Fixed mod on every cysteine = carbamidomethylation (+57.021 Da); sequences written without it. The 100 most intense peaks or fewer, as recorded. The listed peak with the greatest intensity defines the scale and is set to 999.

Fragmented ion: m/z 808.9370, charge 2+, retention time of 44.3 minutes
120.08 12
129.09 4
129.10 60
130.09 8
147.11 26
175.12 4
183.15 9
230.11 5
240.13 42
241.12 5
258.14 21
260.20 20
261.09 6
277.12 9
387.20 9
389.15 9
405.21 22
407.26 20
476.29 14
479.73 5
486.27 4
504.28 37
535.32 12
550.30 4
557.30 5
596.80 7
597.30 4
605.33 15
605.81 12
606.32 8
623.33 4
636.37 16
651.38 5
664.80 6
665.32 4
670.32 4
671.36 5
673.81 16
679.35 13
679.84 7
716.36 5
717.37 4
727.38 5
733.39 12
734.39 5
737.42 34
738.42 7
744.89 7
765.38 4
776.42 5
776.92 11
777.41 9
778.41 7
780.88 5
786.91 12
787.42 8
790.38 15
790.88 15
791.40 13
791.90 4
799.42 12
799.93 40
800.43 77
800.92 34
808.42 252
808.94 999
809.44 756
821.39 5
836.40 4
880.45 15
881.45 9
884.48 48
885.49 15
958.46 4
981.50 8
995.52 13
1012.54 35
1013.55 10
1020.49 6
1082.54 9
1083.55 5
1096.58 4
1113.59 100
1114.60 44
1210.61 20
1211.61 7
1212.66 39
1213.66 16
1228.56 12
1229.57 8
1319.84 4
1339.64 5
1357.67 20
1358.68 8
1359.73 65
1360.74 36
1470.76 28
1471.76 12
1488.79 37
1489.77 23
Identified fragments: 808.94 [p(2+)]; 809.44 [p(2+) M+1]; 1113.59 [y9]; 800.43 [p-17(2+)]; 1359.73 [y11]; 129.10 [y1-18]; 884.48 [y7]; 1114.60 [y9 M+1]; 240.13 [b2-18]; 799.93 [p-18(2+)]; 1212.66 [y10]; 504.28 [b4]; 1360.74 [y11 M+1]; 1012.54 [y8]; 737.42 [y6]; 800.92 [p-17(2+) M+1]; 1470.76 [b12]; 147.11 [y1]; 405.21 [b3]; 258.14 [b2]; 407.26 [y3]; 1210.61 [b10]; 260.20 [y2]; 1357.67 [b11]; 636.37 [y5]; 1213.66 [y10 M+1]; 605.33 [b5]; 885.49 [y7 M+1]; 880.45 [b7]; 476.29 [a4]; 679.35 [b11(2+)]; 995.52 [y8-17]; 733.39 [b6]; 535.32 [y4]; 1471.76 [b12 M+1]; 605.81 [b10(2+)]; 120.08 [imm(F)]; 1013.55 [y8 M+1]; 1082.54 [b9]; 277.12 [int. EF]; 387.20 [b3-18]; 130.09 [y1-17]; 981.50 [b8]; 606.32 [b10(2+) M+1]; 1358.68 [b11 M+1]; 596.80 [b10-18(2+)]; 744.89 [y12(2+)]; 1211.61 [b10 M+1]; 734.39 [b6 M+1]; 1083.55 [b9 M+1]; 241.12 [b2-17]; 230.11 [int. TQ]; 716.36 [b6-17]; 671.36 [y11-18(2+)]; 557.30 [y9(2+)]; 597.30 [b10-18(2+) M+1]; 486.27 [b4-18]; 717.37 [b6-17 M+1]
Plausible peptides:
1. KEFVTQFTTQFLK (secure)
Molecular formula: C77H117N17O21
Calculated mass: 1615.8610 Da
Mass error: -1.0 ppm
Bonds covered: 12 of 12
Neutral mass: 1615.859 Da
Stretches of unproven order: none

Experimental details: Experimental condition: run type: standard. The method of fragmentation was HCD. The sample consists of synthetic peptides.